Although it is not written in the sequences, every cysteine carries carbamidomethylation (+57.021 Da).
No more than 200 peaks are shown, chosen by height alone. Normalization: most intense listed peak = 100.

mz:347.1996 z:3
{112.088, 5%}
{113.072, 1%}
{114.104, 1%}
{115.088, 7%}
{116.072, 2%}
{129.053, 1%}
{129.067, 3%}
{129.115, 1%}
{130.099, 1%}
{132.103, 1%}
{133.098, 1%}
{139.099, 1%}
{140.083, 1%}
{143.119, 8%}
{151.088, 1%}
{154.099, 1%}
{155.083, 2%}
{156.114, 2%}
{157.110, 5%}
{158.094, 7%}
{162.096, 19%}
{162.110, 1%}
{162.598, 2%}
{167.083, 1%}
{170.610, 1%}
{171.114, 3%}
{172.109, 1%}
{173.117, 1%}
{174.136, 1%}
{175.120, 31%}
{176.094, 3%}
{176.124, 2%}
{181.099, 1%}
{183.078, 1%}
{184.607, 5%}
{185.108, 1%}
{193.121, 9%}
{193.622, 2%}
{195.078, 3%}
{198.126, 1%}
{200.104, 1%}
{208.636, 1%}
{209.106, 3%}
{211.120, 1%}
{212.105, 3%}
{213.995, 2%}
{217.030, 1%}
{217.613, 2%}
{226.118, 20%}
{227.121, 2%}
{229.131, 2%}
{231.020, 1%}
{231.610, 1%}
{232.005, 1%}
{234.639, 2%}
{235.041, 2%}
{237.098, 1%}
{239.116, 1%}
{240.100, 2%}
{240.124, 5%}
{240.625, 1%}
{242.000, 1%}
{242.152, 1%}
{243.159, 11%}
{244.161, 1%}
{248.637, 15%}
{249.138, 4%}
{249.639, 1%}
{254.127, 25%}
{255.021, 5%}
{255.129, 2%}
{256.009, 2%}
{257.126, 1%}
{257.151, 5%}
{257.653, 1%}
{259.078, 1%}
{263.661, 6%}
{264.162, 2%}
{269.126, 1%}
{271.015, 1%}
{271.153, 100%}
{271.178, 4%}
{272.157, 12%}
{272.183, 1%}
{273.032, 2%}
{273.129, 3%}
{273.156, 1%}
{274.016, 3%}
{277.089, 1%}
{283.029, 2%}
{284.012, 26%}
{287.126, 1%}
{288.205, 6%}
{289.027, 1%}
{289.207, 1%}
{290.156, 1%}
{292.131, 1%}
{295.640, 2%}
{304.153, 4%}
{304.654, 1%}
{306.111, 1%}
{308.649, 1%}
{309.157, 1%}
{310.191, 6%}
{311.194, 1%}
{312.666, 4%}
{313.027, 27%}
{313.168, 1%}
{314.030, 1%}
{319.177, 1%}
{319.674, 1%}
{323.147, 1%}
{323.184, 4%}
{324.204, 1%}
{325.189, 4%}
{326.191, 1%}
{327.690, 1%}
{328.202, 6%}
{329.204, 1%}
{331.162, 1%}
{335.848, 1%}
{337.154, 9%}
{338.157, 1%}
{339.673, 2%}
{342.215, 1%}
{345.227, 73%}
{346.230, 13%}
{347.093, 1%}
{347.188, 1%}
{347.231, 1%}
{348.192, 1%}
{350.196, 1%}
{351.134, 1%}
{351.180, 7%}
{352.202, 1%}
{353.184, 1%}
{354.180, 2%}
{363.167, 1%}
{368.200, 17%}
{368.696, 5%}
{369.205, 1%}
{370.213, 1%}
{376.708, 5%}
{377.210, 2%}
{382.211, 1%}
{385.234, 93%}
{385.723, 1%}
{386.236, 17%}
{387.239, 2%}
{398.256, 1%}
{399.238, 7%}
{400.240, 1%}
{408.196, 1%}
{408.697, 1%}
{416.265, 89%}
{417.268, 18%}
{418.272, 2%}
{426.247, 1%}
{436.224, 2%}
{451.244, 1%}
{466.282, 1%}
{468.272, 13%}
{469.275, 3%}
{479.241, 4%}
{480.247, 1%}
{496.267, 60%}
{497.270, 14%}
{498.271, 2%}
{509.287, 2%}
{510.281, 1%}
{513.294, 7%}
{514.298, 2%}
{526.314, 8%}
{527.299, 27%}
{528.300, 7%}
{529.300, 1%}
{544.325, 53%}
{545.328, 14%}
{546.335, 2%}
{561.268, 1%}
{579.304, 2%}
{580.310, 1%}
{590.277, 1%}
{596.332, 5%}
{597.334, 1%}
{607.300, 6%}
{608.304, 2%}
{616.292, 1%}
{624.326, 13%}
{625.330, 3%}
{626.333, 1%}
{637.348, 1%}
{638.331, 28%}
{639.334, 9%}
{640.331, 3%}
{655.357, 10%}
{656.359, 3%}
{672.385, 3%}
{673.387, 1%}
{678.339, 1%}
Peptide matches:
- RNPQQAGIR (confident)
Mods: none
Calculated mass: 1038.5683 Da
Precursor error: +8.3 ppm
Share of listed intensity explained: 65%
Bonds covered: 7 of 8
Protein match: Calcium-activated chloride channel regulator 2 (CLCA2, Q9UQC9)
Residues: 826-834
Protein's organism: Homo sapiens
Observed mass: 1038.577 Da
Order taken from the database: R1-N2
Annotated peaks:
175.12: y1
288.21: y2
345.23: y3
173.12: y3 2+
416.27: y4
208.64: y4 2+
544.33: y5
672.39: y6
257.15: y7 3+
271.15: b2
184.61: b3 2+
496.27: b4
248.64: b4 2+
624.33: b5
312.67: b5 2+
157.11: y1-H2O
158.09: y1-NH3
271.18: y2-NH3
328.20: y3-NH3
398.26: y4-H2O
399.24: y4-NH3
527.30: y5-NH3
655.36: y6-NH3
376.71: y7-NH3 2+
254.13: b2-NH3
350.20: b3-H2O
351.18: b3-NH3
176.09: b3-NH3 2+
479.24: b4-NH3
240.12: b4-NH3 2+
607.30: b5-NH3
304.15: b5-NH3 2+
678.34: b6-NH3
339.67: b6-NH3 2+
129.12: a1
243.16: a2
468.27: a4
596.33: a5
129.07: int. AG
143.12: int. GI-CO
171.11: int. GI
172.11: int. QA-CO
198.13: int. PQ-CO
200.10: int. QA
212.11: int. NP
226.12: int. PQ
229.13: int. QQ-CO
242.15: int. AGI
257.13: int. QQ
354.18: int. PQQ
370.21: int. QAGI
112.09: imm R-NH3
176.12: y1 isotope
185.11: b3 2+ isotope
227.12: int. PQ isotope
240.63: b4-NH3 2+ isotope
244.16: a2 isotope
249.14: b4 2+ isotope
249.64: b4 2+ 2nd isotope
255.13: b2-NH3 isotope
272.16: b2 isotope
272.18: y2-NH3 isotope
289.21: y2 isotope
304.65: b5-NH3 2+ isotope
313.17: b5 2+ isotope
329.20: y3-NH3 isotope
346.23: y3 isotope
347.23: y3 2nd isotope
377.21: y7-NH3 2+ isotope
400.24: y4-NH3 isotope
417.27: y4 isotope
418.27: y4 2nd isotope
469.28: a4 isotope
480.25: b4-NH3 isotope
497.27: b4 isotope
498.27: b4 2nd isotope
528.30: y5-NH3 isotope
529.30: y5-NH3 2nd isotope
545.33: y5 isotope
546.34: y5 2nd isotope
597.33: a5 isotope
608.30: b5-NH3 isotope
625.33: b5 isotope
626.33: b5 2nd isotope
656.36: y6-NH3 isotope
673.39: y6 isotope

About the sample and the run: The analysed material came from Homo sapiens. Cleavage enzyme: trypsin. Precursors were fragmented using HCD.